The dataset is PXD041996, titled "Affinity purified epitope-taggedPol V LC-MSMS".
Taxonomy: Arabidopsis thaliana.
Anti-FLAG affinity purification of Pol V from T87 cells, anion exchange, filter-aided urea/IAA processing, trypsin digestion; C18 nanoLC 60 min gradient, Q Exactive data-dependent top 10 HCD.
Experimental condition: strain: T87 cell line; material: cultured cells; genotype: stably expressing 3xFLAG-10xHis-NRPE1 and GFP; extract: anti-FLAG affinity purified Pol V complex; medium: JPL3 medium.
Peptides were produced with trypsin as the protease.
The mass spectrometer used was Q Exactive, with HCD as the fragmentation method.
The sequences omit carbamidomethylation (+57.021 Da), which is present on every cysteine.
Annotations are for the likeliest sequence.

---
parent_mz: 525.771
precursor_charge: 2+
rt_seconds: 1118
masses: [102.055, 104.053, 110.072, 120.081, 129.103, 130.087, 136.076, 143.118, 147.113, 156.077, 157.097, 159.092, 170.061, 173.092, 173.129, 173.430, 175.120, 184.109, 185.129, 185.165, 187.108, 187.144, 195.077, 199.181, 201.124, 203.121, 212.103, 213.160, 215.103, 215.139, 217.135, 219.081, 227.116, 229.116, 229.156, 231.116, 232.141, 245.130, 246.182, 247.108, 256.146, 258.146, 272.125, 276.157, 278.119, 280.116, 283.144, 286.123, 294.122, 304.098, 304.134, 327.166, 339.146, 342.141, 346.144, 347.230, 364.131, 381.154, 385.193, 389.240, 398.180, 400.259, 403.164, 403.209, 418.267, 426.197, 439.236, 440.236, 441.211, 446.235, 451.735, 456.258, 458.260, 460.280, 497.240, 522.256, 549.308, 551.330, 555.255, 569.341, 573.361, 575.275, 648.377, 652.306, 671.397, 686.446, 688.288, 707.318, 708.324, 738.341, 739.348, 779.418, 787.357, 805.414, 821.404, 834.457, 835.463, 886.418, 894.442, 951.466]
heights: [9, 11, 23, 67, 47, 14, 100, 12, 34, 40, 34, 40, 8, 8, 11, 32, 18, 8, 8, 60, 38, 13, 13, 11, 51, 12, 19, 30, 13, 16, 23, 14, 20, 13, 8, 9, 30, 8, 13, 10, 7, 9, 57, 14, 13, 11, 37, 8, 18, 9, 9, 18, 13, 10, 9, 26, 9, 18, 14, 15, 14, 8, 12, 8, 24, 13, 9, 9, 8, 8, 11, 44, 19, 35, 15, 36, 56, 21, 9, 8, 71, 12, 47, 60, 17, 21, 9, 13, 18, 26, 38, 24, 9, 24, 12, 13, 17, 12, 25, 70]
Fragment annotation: imm M (104.053); a2 (129.103); y1-NH3 (130.087); y1 (147.113); b2 (157.097); y2-NH3 (229.156); y2 (246.182); b3 (272.125); internal-MAT-H2O (286.123); internal-GDM (304.098); internal-MAT (304.134); internal-DMV (346.144); y3 (347.230); y4-H2O (400.259); b4 (403.164); y4 (418.267); y5 (549.308); y6 (648.377); y7 (779.418); b8-H2O (787.357); b9-H2O (886.418); y8 (894.442); y9 (951.466)
Peptide: VGDMVMATVK
Match confidence: 99%
Formula: C44H79N11O14S2
Intensity explained: 26%
Bonds covered: 9 of 9
Termini: one end was not made by the enzyme
Order not shown by the fragments: none